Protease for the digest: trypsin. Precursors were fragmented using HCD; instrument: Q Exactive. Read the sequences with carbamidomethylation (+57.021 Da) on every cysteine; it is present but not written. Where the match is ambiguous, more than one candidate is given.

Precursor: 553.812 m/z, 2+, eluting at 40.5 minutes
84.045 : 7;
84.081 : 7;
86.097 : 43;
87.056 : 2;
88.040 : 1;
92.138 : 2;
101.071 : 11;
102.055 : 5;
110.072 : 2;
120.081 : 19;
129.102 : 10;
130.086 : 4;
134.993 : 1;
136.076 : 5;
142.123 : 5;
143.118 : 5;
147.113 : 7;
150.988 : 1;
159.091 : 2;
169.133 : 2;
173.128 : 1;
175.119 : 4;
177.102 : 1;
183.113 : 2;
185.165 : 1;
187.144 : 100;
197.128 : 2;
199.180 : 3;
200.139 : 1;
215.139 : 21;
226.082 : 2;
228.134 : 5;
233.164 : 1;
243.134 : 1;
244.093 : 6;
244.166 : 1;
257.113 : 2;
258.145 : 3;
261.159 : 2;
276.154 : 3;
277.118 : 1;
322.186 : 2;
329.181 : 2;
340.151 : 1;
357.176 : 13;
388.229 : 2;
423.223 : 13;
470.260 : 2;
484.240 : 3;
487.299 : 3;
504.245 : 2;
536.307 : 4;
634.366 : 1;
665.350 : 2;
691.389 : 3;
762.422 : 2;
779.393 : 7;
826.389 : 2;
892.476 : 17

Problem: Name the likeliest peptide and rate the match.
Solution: TILNEIFEK (very high)

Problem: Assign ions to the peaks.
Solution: 84.05 imm(E-18), 84.08 imm(K-17), 86.10 imm(L/I), 87.06 imm(N), 102.06 imm(E), 120.08 imm(F), 129.10 y1-18, 130.09 y1-17, 147.11 y1, 187.14 a2, 197.13 b2-18, 200.14 internal LN-28, 215.14 b2, 226.08 internal NE-18, 228.13 internal LN, 233.16 internal IF-28, 243.13 internal EI, 244.09 internal NE, 258.15 y2-18, 261.16 internal IF, 276.15 y2, 277.12 internal FE, 357.18 internal LNE, 423.22 y3, 470.26 internal ILNE, 504.25 internal NEIF, 536.31 y4, 665.35 y5, 779.39 y6, 892.48 y7